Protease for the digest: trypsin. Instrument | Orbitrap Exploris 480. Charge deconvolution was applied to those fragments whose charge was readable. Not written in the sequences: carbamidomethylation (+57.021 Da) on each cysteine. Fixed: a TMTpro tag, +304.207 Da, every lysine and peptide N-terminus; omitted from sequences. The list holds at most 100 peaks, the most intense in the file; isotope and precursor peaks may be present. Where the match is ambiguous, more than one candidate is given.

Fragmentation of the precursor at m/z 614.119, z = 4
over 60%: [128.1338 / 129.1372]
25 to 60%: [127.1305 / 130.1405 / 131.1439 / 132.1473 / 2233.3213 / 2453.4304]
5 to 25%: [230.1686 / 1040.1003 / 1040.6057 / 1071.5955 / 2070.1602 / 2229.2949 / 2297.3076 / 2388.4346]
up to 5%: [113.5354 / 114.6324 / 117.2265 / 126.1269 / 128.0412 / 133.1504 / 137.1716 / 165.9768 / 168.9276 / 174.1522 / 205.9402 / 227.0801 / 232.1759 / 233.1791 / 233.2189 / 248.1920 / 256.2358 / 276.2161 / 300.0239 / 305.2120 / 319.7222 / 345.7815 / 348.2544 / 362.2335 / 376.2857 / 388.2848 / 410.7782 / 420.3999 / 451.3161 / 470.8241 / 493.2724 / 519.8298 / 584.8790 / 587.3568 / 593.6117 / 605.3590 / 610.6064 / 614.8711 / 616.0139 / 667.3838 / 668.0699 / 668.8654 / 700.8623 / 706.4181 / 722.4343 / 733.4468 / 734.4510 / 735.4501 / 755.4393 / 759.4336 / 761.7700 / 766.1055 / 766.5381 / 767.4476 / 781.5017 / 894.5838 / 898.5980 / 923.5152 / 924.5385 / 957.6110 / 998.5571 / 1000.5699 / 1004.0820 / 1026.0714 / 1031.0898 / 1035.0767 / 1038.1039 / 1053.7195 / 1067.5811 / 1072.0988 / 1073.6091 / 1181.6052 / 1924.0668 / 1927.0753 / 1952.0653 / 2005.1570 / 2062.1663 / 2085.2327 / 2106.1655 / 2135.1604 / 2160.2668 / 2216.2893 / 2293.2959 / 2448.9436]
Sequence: M(ox)KGTNEDLGKK
Confidence: strong
PTMs: oxidation on M1
Molecular formula: C82[13C]28H189N19[15N]8O31S
Backbone bonds with an ion: 6 of 10
Observed mass: 2452.447 Da
Peak annotations:
128.1338  tag reporter
129.1372  tag reporter
127.1305  tag reporter
131.1439  tag reporter
2453.4304  p
132.1473  tag reporter
130.1405  tag reporter
1053.7195  y4
451.3161  y1
305.2120  tag ion
584.8790  y5++
700.8623  b7++
706.4181  y7++
126.1269  tag reporter
668.0699  y10+++
133.1504  tag reporter
470.8241  y3++
924.5385  b3-NH3